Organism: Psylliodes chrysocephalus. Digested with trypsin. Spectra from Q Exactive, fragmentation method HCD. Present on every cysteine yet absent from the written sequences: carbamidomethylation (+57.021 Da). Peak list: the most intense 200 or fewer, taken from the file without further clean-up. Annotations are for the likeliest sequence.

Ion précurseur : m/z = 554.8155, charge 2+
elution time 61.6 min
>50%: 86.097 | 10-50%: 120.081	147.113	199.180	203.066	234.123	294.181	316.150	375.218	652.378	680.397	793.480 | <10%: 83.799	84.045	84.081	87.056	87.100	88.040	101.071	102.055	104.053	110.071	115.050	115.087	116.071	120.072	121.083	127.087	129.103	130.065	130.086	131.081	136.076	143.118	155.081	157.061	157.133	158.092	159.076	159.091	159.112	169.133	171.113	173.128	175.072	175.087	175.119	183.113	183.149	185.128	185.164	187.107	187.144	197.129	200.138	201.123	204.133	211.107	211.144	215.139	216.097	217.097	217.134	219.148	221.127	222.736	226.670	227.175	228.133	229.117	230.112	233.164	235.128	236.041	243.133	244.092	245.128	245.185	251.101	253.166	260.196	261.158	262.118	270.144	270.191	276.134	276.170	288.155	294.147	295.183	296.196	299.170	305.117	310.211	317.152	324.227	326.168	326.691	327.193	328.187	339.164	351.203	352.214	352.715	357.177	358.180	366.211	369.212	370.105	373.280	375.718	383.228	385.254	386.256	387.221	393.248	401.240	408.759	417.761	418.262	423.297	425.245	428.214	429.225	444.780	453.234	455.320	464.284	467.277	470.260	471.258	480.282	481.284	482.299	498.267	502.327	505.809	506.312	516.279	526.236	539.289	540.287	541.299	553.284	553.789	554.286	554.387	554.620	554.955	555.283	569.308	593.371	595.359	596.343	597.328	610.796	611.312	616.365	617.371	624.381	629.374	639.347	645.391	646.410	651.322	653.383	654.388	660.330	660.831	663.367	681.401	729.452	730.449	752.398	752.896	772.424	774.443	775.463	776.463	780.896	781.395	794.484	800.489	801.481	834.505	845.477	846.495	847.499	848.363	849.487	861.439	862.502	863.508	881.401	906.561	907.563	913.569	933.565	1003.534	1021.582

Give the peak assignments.
y1 147.113 | y2 294.181 | y3 393.248 | y4 480.282 | y5 593.371 | y6 680.397 | y7 793.480 | y8 906.561 | b2 203.066 | b3 316.150 | y1-H2O 129.103 | y1-NH3 130.086 | y2-H2O 276.170 | y6-NH3 663.367 | y8-H2O++ 444.780 | a2 175.072 | a3 288.155 | internal SV-CO 159.112 | internal LS-CO 173.128 | internal LS-H2O 183.113 | internal SV 187.107 | internal IL-CO 199.180 | internal LS 201.123 | internal IL 227.175 | internal DI 229.117 | internal SISV 387.221 | internal LSIS 401.240 | immonium K-NH3 84.081 | immonium L/I 86.097 | immonium D 88.040 | immonium F 120.081 | immonium L/I isotope 87.100 | immonium F isotope 121.083 | y2 isotope 295.183 | b3 isotope 317.152 | y4 isotope 481.284 | y6 isotope 681.401 | y7 isotope 794.484 | y8 isotope 907.563

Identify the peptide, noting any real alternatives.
{"SDILSISVFK": "high"}

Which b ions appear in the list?
b2 and b3.